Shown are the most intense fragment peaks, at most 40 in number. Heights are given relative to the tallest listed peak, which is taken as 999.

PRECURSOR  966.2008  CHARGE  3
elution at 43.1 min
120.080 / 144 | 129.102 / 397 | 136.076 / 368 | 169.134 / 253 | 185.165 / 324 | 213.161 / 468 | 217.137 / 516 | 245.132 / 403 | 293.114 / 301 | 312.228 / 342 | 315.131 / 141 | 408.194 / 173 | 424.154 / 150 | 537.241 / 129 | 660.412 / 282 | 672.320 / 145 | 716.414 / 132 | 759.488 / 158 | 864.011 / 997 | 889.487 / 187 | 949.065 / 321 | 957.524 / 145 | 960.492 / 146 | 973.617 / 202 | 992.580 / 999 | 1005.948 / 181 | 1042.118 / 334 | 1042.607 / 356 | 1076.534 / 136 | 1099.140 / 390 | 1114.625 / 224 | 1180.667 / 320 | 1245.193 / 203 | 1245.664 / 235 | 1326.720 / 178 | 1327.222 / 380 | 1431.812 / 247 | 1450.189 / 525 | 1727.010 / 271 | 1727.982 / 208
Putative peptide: IMYEYNVSGLPVVSENKTLVGILTTR - 0.90
Modified residues: none | Mass error: +13.5 ppm | Matched intensity: 67% | Backbone bonds with an ion: 11 of 25 | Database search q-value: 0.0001 | Protein's organism: Methanococcus maripaludis
Fragment annotation:
120.080 / 144 (?) | 129.102 / 397 (?) | 136.076 / 368 (imm. Y) | 169.134 / 253 (?) | 185.165 / 324 (internal LV-CO) | 213.161 / 468 (internal LV) | 217.137 / 516 (a2) | 245.132 / 403 (b2) | 293.114 / 301 (internal YE) | 312.228 / 342 (?) | 315.131 / 141 (?) | 408.194 / 173 (b3) | 424.154 / 150 (internal MYE) | 537.241 / 129 (b4) | 660.412 / 282 (y6) | 672.320 / 145 (?) | 716.414 / 132 (y13 2+) | 759.488 / 158 (?) | 864.011 / 997 (y16 2+) | 889.487 / 187 (?) | 949.065 / 321 (y18 2+) | 957.524 / 145 (?) | 960.492 / 146 (?) | 973.617 / 202 (y9) | 992.580 / 999 (y19 2+) | 1005.948 / 181 (?) | 1042.118 / 334 (y20 2+) | 1042.607 / 356 (?) | 1076.534 / 136 (?) | 1099.140 / 390 (y21 2+) | 1114.625 / 224 (?) | 1180.667 / 320 (y22 2+) | 1245.193 / 203 (y23 2+) | 1245.664 / 235 (?) | 1326.720 / 178 (y24 2+) | 1327.222 / 380 (y24 2+ 13C) | 1431.812 / 247 (y13) | 1450.189 / 525 (?) | 1727.010 / 271 (y16) | 1727.982 / 208 (?)

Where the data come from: Species listed for the study: Nitratidesulfovibrio vulgaris str. Hildenborough and Methanococcus maripaludis S2. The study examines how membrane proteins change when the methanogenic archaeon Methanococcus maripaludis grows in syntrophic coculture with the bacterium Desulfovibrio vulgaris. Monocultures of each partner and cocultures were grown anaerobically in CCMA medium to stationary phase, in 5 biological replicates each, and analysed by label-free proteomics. Sample conditions: treatment: monoculture; material: whole cells; medium: CCMA medium, anaerobic, 37 °C; time: stationary phase. Cleaved with trypsin. For these measurements the instrument was Orbitrap Exploris 480 and fragmentation was done by HCD.